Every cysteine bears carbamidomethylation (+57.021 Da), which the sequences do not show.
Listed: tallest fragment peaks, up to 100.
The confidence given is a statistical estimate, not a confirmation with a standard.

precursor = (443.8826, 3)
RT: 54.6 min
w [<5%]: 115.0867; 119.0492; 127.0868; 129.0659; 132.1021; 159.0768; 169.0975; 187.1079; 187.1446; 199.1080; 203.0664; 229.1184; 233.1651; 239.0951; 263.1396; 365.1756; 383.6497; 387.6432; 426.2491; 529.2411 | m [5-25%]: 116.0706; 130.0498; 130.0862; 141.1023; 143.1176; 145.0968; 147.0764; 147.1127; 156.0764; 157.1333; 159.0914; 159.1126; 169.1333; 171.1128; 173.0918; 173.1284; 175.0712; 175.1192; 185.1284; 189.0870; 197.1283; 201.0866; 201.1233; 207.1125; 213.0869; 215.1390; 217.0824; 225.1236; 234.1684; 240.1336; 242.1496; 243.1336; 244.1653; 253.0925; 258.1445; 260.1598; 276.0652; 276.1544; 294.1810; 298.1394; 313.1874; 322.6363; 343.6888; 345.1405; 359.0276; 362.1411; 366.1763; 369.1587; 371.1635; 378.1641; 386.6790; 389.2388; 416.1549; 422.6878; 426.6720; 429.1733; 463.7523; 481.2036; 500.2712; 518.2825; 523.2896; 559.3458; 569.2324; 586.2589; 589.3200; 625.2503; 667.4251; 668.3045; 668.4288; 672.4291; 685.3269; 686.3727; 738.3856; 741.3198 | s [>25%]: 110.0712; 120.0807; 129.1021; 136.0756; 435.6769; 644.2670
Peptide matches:
1. YDHLDPAEIEK (99%)
Modifications: none | Calculated mass: 1328.6248 Da | Error: +0.8 ppm | Share of listed intensity explained: 30% | Bond coverage: 8 of 10 | Protein: Heat shock 70 kDa protein 4L (HSPA4L, A0A3Q1M7L5) | Residues: 910-920 | Protein's organism: Bos taurus | Neutral mass: 1328.626 Da
Labelled peaks: 147.11 y_1+, 276.15 y_2+, 389.24 y_3+, 518.28 y_4+, 589.32 y_5+, 686.37 y_6+, 343.69 y_6++, 416.15 b_3+, 529.24 b_4+, 644.27 b_5+, 322.64 b_5++, 741.32 b_6+, 371.16 b_6++, 129.10 y_1-H2O+, 130.09 y_1-NH3+, 258.14 y_2-H2O+, 500.27 y_4-H2O+, 298.14 internal PAE, 366.18 internal DHL, 481.20 internal DHLD, 110.07 Imm-H, 136.08 Imm-Y

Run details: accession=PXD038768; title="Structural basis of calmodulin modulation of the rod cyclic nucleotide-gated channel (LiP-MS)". Sampled organism(s): Bos taurus. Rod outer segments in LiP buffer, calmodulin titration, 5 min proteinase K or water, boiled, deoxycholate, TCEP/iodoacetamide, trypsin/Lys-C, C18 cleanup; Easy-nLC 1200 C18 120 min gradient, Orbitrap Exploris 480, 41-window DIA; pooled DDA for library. Sample conditions: material: rod outer segment membranes. Proteins were cut into peptides with trypsin. Fragmentation was carried out by HCD, with Orbitrap Exploris 480 as the instrument.